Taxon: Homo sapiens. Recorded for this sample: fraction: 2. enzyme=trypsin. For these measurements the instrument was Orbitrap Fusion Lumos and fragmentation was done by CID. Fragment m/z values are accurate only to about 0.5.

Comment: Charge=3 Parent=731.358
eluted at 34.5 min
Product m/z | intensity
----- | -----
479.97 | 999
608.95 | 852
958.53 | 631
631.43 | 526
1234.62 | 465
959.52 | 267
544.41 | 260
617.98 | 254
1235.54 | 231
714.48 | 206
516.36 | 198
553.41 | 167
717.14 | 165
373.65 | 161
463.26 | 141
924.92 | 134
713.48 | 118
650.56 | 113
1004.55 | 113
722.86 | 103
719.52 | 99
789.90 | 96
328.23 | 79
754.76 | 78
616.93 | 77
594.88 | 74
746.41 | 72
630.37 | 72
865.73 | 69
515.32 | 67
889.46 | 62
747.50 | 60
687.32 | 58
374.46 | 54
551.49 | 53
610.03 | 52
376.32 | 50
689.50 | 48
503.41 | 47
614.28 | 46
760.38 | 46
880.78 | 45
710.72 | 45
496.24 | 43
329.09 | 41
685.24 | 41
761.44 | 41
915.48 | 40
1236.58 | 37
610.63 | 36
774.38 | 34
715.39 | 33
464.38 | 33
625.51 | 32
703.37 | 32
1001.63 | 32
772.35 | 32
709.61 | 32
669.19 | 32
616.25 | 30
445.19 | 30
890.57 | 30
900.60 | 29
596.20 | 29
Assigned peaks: 376.32: y(1) +K(+229.16) | 463.26: y(2) +S | 746.41: y(5) +PGE | 373.65: y(5)(2+) | 958.53: y(7) +PD | 479.97: y(7)(2+) | 594.88: y(9)(2+) +TE | 717.14: y(11)(2+) +ED | 689.50: b(4) | 760.38: b(5) +A | 889.46: b(6) +E | 1004.55: b(7) +D | 553.41: b(8)(2+) +T | 1234.62: b(9) +E | 617.98: b(9)(2+) | 772.35: b(12)(2+) +PDP | 631.43: y(4)-18 | 608.95: b(9)-18(2+) | 544.41: y(8)(2+) or b(8)-18(2+) | 464.38: y(2) isotope | 890.57: b(6) isotope | 959.52: y(7) isotope | 1235.54: b(9) isotope
Interpretation: (+229.16)-TETQAEDTEPDPGESK(+229.16) (0.99)
Chemical formula: C85[13C]8H148N20[15N]2O38; Bond coverage: 10 of 15; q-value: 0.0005; Protein: CREB-binding protein (CREBBP, Q92793); Position in protein: 999-1014; Species: Homo sapiens; Measured neutral mass: 2191.052 Da; Residues whose order the peaks leave open: T1-Q4, P10-D11, G13-E14